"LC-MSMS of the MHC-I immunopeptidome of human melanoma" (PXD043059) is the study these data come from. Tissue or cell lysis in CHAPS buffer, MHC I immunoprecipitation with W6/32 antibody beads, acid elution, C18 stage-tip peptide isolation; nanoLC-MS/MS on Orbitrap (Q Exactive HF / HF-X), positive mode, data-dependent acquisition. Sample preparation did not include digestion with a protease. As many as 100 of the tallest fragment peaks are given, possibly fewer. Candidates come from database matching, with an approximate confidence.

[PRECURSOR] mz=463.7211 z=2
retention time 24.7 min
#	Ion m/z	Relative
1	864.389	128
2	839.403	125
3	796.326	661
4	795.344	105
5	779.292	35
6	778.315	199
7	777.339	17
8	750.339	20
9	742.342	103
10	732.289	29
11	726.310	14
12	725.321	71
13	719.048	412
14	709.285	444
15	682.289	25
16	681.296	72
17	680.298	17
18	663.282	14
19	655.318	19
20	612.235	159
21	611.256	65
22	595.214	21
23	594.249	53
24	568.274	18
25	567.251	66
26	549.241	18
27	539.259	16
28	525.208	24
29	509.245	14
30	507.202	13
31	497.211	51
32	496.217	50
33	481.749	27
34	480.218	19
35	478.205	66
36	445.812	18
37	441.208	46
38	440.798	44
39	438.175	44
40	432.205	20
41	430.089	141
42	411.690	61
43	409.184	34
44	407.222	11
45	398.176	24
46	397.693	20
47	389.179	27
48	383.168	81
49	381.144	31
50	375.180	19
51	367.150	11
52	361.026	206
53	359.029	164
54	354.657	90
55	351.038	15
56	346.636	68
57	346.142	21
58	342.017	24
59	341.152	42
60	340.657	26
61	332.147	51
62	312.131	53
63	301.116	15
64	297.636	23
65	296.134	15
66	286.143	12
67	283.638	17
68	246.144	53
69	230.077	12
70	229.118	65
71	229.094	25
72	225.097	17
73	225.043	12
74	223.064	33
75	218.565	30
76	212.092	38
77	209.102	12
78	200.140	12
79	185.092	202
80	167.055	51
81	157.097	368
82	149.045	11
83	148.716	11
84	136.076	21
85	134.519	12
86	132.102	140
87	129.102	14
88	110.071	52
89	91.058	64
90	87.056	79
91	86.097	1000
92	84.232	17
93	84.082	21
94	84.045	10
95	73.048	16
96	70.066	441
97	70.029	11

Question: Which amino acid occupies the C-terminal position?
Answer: L/I = leucine or isoleucine.

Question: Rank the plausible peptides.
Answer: {"SPSSHANNL": "99%"}

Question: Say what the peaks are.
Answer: 70.066: immonium P | 86.097: immonium L/I | 87.056: immonium N | 110.071: immonium H | 132.102: y_1 | 157.097: a_2 | 185.092: b_2 | 209.102: internal-HA | 225.097: internal-SH | 229.094: internal-NN | 229.118: y_2-17 | 246.144: y_2 | 296.134: internal-SHA | 312.131: internal-SSH | 332.147: b_7-18^2+ | 341.152: b_7^2+ | 383.168: internal-SSHA | 398.176: b_8^2+ | 409.184: internal-PSSH | 411.690: y_8-17^2+ | 478.205: b_5-18 | 480.218: internal-PSSHA | 496.217: b_5 | 539.259: a_6 | 549.241: b_6-18 | 567.251: b_6 | 568.274: y_5 | 655.318: y_6 | 663.282: b_7-18 | 681.296: b_7 | 725.321: y_7-17 | 742.342: y_7 | 777.339: b_8-18 | 778.315: b_8-17 | 795.344: b_8 | 839.403: y_8

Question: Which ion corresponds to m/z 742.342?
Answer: m/z 742.342 represents y_7, namely the last 7 residues (SSHANNL), charge 1+.

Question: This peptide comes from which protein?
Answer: Protein ILRUN (ILRUN, Q9H6K1), residues 272 to 280.

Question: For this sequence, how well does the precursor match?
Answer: Theoretical m/z 463.7200; mass error +2.5 ppm.

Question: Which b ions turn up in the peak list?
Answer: b2, b5, b6, b7 and b8.